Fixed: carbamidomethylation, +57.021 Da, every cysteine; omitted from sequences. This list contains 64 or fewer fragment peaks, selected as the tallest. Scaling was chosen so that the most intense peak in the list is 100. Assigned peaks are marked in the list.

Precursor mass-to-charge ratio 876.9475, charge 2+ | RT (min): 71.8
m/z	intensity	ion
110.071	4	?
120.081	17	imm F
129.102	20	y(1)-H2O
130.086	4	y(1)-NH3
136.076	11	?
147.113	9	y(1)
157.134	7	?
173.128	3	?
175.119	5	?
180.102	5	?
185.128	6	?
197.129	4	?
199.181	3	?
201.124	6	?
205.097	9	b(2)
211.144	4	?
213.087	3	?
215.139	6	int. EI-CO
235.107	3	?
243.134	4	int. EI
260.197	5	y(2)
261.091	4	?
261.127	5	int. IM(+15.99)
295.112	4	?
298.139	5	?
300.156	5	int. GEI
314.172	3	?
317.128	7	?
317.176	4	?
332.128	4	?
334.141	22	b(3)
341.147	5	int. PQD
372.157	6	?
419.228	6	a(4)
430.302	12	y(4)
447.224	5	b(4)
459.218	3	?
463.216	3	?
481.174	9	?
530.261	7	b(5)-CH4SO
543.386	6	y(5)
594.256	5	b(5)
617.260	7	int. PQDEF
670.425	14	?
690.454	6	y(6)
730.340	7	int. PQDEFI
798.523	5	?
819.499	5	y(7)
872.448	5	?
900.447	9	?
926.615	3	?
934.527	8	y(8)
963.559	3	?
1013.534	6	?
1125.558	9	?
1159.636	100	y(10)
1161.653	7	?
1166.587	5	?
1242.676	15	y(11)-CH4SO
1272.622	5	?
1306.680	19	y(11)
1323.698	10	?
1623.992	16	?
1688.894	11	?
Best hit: FGEIM(+15.99)PQDEFIGLIK [secure]
Elemental formula: C81H125N17O24S; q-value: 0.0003; Measured neutral mass: 1751.880 Da

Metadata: enzyme=trypsin. Instrument | Orbitrap Exploris 480.